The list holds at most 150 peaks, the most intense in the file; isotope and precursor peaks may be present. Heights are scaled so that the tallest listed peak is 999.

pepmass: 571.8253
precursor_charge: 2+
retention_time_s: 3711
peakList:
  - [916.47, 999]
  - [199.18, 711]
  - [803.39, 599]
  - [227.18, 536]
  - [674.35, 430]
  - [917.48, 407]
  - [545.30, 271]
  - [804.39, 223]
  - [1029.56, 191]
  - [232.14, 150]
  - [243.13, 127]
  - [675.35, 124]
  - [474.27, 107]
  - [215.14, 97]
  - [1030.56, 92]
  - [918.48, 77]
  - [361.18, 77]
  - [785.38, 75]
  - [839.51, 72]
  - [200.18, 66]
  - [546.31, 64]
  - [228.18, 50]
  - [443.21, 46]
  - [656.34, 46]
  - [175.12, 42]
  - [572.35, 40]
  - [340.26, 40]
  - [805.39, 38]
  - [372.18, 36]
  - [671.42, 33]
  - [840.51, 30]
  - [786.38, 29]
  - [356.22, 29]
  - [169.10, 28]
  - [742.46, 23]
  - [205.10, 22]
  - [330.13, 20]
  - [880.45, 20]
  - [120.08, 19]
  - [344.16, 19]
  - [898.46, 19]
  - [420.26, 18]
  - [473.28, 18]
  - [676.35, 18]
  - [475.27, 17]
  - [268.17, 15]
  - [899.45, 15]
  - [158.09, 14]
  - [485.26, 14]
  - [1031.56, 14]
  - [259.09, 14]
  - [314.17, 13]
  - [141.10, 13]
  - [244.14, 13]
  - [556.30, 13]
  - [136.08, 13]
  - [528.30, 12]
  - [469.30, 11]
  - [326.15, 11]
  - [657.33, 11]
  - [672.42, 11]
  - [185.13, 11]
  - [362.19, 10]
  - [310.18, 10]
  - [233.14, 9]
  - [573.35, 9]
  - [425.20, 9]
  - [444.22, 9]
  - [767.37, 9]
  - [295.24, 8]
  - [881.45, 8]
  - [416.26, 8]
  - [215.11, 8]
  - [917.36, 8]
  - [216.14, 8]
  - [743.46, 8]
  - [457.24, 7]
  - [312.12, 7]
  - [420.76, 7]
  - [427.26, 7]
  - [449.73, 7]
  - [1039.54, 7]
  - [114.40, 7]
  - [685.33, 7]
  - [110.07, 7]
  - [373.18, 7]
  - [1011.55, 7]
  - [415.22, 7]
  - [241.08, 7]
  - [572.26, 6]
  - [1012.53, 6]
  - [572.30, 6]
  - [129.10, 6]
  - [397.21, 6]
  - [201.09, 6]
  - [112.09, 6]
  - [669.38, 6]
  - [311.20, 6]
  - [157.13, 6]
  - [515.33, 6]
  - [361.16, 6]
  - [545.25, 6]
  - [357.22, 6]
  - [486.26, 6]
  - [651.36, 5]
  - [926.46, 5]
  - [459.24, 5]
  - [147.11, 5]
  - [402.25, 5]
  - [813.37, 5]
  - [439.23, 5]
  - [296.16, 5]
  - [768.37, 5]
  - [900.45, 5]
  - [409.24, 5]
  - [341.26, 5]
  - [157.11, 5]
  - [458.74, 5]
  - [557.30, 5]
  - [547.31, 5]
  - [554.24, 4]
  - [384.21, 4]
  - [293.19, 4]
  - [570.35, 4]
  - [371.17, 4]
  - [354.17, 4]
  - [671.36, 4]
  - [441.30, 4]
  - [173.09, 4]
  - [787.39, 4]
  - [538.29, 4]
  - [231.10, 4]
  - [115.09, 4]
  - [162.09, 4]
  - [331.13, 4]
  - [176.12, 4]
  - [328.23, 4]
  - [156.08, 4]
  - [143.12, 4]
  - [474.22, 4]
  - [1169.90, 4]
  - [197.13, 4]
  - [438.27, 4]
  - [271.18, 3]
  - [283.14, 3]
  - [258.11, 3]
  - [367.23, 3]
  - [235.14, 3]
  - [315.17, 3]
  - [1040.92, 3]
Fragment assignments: 175.12 y1; 232.14 y2; 361.18 y3; 474.27 y4; 545.30 y5; 674.35 y6; 803.39 y7; 916.47 y8; 458.74 y8++; 1029.56 y9; 227.18 b2; 340.26 b3; 469.30 b4; 669.38 b6; 157.11 y1-H2O; 158.09 y1-NH3; 215.11 y2-NH3; 344.16 y3-NH3; 457.24 y4-NH3; 656.34 y6-H2O; 785.38 y7-H2O; 898.46 y8-H2O; 899.45 y8-NH3; 449.73 y8-H2O++; 1011.55 y9-H2O; 1012.53 y9-NH3; 199.18 a2; 157.13 int AL-CO; 173.09 int EA-CO; 185.13 int AL; 201.09 int EA; 215.14 int LE-CO; 231.10 int EE-CO; 241.08 int EE-H2O; 243.13 int LE; 259.09 int EE; 296.16 int EAL-H2O; 312.12 int EEA-H2O; 314.17 int EAL; 330.13 int EEA; 354.17 int LEE-H2O; 356.22 int LLE; 372.18 int LEE; 443.21 int LEEA; 485.26 int LLEE; 112.09 imm(R-NH3); 176.12 y1 13C; 200.18 a2 13C; 216.14 int LE-CO 13C; 228.18 b2 13C; 233.14 y2 13C; 244.14 int LE 13C; 315.17 int EAL 13C; 331.13 int EEA 13C; 341.26 b3 13C; 357.22 int LLE 13C; 362.19 y3 13C; 373.18 int LEE 13C; 444.22 int LEEA 13C; 459.24 y8++ 13C; 475.27 y4 13C; 486.26 int LLEE 13C; 546.31 y5 13C; 547.31 y5 13C2; 675.35 y6 13C; 676.35 y6 13C2; 786.38 y7-H2O 13C; 787.39 y7-H2O 13C2; 804.39 y7 13C; 805.39 y7 13C2; 900.45 y8-NH3 13C; 917.48 y8 13C; 918.48 y8 13C2; 1030.56 y9 13C; 1031.56 y9 13C2
Best candidate: ILLEEALEGR
Probability correct: 99%
Modified residues: none | Elemental formula: C50H87N13O17 | Theoretical neutral mass: 1141.6343 Da | Precursor mass error: +1.5 ppm | Share of listed intensity explained: 89% | Bond coverage: 9 of 9 | Organism: Dehalobacter restrictus | Order not shown by the fragments: none

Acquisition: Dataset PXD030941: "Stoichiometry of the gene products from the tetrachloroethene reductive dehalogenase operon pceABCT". The sample was obtained from Dehalobacter restrictus. For digestion, trypsin was used. Data were collected with HCD fragmentation on Orbitrap Exploris 480.